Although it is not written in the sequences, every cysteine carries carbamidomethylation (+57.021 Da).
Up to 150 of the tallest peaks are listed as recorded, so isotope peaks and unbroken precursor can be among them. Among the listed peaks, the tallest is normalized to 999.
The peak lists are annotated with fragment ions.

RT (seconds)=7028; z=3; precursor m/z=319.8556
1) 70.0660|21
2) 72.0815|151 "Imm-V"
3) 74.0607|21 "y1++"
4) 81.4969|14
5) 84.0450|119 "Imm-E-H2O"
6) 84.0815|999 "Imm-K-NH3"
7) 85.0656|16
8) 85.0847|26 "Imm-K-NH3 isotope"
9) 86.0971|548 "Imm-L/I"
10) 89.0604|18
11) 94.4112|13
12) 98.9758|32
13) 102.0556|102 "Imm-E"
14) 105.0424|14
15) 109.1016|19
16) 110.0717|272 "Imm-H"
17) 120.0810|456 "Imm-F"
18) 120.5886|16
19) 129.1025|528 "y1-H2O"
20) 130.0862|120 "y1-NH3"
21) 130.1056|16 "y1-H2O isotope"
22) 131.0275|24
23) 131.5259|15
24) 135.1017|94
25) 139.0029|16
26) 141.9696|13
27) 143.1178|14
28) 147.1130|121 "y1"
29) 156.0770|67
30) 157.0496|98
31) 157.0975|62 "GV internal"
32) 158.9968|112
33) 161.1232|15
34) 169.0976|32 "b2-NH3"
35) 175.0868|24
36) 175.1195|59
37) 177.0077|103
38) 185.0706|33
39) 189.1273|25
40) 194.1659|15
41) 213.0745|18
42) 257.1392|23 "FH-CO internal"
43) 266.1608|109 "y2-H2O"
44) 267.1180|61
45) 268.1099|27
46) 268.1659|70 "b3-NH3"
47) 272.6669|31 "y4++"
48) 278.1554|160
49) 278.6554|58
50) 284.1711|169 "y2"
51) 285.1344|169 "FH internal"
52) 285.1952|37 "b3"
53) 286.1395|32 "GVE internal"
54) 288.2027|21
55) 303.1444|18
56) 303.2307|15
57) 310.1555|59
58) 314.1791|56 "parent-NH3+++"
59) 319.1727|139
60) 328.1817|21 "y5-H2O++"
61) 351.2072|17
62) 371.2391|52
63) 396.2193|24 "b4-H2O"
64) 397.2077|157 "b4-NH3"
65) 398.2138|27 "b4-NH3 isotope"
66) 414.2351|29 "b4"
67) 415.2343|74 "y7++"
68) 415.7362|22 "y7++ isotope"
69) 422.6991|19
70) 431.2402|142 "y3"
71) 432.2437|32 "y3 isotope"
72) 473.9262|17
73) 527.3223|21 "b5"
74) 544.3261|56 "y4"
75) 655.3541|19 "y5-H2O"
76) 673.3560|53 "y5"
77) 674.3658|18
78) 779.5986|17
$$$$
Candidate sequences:
* KGVELFHK (99%)
Formula: C45H72N12O11; Precursor error: +0.6 ppm; Backbone bonds with an ion: 6 of 7; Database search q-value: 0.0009; Measured neutral mass: 956.545 Da

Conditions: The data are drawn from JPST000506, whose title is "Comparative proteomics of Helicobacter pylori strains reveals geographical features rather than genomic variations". Conditions of this sample: organism: Helicobacter pylori. Digestion was done with trypsin.